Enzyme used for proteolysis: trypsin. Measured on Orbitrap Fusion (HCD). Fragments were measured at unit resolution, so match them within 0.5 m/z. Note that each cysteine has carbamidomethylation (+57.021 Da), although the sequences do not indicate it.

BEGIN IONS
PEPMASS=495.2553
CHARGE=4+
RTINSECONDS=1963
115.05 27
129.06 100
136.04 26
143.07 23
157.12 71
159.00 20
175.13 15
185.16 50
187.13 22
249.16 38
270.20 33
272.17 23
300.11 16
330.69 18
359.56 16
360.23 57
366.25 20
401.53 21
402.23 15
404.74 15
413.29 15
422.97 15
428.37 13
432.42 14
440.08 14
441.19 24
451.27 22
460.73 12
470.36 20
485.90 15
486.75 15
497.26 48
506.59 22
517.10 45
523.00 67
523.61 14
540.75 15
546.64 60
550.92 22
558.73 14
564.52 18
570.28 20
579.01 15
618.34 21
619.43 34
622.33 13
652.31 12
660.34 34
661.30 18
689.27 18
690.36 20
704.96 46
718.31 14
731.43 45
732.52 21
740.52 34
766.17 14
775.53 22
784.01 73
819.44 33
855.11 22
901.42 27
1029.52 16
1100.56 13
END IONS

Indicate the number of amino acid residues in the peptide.
Its length is 20 residues.

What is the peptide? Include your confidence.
{"GVIAASAGNHAQGLAYHANR": "very high, 99%"}

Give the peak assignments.
129.06 is a(2)+; 784.01 is y(15)++; 157.12 is b(2)+; 523.00 is y(15)+++; 546.64 is y(16)+++; 360.23 is y(3)+; 497.26 is y(4)+; 704.96 is y(13)++; 731.43 is y(6)+; 249.16 is y(4)++; 740.52 is y(14)++; 619.43 is y(11)++; 660.34 is y(5)+; 270.20 is b(3)+; 819.44 is y(16)++; 901.42 is y(8)+; 136.04 is Imm-Y; 272.17 is y(2)-NH3+; 550.92 is y(10)++; 451.27 is y(8)++ or y(12)+++; 855.11 is y(17)++; 732.52 is y(6)+ 13C; 570.28 is b(7)+; 366.25 is y(6)++; 330.69 is y(5)++; 661.30 is y(5)+ 13C; 1029.52 is y(9)+; 175.13 is y(1)+; 422.97 is y(7)++; 440.08 is b(10)++; 1100.56 is y(10)+